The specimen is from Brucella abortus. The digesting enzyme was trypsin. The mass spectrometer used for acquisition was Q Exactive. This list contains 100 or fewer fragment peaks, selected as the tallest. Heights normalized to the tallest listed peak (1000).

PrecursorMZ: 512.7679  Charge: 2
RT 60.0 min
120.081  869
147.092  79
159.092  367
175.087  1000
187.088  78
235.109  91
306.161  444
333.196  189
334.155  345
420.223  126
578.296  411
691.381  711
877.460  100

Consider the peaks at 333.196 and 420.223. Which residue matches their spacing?
Spacing 87.027 -> serine (S), residue mass 87.032.

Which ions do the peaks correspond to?
y(2) at 333.196 | y(3) at 420.223 | y(5) at 578.296 | y(6) at 691.381 | y(7) at 877.460 | b(2) at 334.155 | a(2) at 306.161 | F immonium at 120.081 | W immonium at 159.092

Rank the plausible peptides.
FWIGTSWK
Confidence in the match: almost certain, 99%
Other contenders: none

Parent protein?
L-erythrulose-1-phosphate isomerase (eryH, P0C119), residues 4 to 11.

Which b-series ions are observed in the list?
b2.